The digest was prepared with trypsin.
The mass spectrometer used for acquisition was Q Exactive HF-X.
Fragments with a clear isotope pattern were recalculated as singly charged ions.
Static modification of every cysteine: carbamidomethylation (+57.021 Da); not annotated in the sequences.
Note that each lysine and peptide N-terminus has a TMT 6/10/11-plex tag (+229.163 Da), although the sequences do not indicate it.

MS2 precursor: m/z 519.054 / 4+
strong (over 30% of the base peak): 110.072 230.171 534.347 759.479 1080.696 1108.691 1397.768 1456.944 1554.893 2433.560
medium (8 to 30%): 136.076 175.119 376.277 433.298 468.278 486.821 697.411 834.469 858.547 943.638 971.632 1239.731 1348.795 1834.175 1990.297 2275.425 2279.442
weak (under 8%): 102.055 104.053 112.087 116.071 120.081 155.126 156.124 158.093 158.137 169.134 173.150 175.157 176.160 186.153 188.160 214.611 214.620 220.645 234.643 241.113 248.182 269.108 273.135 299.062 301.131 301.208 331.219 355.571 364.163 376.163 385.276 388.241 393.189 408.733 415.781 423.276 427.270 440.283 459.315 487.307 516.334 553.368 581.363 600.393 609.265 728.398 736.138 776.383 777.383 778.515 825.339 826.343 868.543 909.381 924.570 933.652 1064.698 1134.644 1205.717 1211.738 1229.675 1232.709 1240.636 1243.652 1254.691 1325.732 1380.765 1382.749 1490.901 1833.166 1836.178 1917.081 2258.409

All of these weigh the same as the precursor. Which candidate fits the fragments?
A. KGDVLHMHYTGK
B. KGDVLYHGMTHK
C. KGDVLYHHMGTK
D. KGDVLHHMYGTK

Option: A; peptide: KGDVLHMHYTGK. Number of matched b and y ions: 10 for A, 4 for B, 5 for C and 7 for D.

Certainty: 99%
Fragment matches:
m/z 104.053: immonium M
m/z 110.072: immonium H
m/z 136.076: immonium Y
m/z 230.171: tag ion
m/z 376.277: y1
m/z 408.733: y5-H2O^2
m/z 433.298: y2
m/z 516.334: y3-H2O
m/z 534.347: y3
m/z 697.411: y4
m/z 759.479: b3
m/z 834.469: y5
m/z 858.547: b4
m/z 943.638: a5
m/z 971.632: b5
m/z 1080.696: a6
m/z 1108.691: b6
m/z 1211.738: a7
m/z 1239.731: b7